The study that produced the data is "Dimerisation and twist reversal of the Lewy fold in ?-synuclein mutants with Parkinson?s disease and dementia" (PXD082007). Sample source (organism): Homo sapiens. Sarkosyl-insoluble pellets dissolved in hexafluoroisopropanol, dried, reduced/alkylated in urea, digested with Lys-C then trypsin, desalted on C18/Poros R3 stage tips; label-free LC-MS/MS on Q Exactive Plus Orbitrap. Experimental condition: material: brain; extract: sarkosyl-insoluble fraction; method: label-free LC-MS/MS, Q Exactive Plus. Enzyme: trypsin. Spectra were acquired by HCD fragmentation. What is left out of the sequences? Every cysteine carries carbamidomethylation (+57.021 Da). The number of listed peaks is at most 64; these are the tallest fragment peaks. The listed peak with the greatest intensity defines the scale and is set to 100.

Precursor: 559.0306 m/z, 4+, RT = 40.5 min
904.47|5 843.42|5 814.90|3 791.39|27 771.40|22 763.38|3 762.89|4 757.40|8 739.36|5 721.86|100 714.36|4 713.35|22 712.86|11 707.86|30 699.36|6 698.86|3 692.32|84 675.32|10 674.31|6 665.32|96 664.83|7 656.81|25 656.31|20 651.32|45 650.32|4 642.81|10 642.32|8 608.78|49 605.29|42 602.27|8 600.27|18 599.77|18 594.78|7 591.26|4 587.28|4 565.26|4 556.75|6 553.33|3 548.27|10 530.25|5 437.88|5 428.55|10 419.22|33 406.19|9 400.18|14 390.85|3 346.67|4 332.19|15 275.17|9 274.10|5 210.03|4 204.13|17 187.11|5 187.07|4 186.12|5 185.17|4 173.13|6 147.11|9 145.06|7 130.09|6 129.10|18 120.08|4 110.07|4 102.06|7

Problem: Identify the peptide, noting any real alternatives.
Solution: QMARDERNQSIIVSGESGAGK
Assignment confidence: almost certain

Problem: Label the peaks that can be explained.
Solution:
- 721.86: b(12)²⁺
- 665.32: b(11)²⁺
- 692.32: y(8)
- 608.78: b(10)²⁺
- 605.29: y(7)
- 419.22: y(5)
- 791.39: y(9)
- 656.81: b(11)-NH3²⁺
- 771.40: b(13)²⁺
- 713.35: b(12)-NH3²⁺
- 656.31: b(11)-H2O²⁺
- 600.27: b(10)-NH3²⁺
- 129.10: y(1)-H2O
- 599.77: b(10)-H2O²⁺
- 204.13: y(2)
- 332.19: y(4)
- 712.86: b(12)-H2O²⁺
- 548.27: y(6)
- 406.19: b(10)³⁺
- 147.11: y(1)
- 275.17: y(3)
- 602.27: b(5)
- 145.06: int. SG
- 102.06: imm. E
- 130.09: y(1)-NH3
- 674.31: y(8)-H2O
- 556.75: b(9)-NH3²⁺
- 274.10: int. SGE
- 904.47: y(10)
- 186.12: y(2)-H2O
- 187.11: y(2)-NH3
- 530.25: y(6)-H2O
- 843.42: b(15)²⁺
- 346.67: y(8)²⁺
- 762.89: b(13)-NH3²⁺
- 187.07: int. GE
- 587.28: y(7)-H2O
- 565.26: b(9)²⁺
- 814.90: b(14)²⁺

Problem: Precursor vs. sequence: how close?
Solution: That is an error of +0.7 ppm, since the calculated m/z is 559.0302.

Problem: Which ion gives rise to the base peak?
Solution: The ion at m/z 721.86 is b(12)²⁺, corresponding to the first 12 residues (QMARDERNQSII), charge 2+.

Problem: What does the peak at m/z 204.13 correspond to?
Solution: Peak m/z 204.13 -> y(2): the last 2 residues (GK), charge 1+.

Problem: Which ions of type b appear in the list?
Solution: b5, b9, b10, b11, b12, b13, b14 and b15.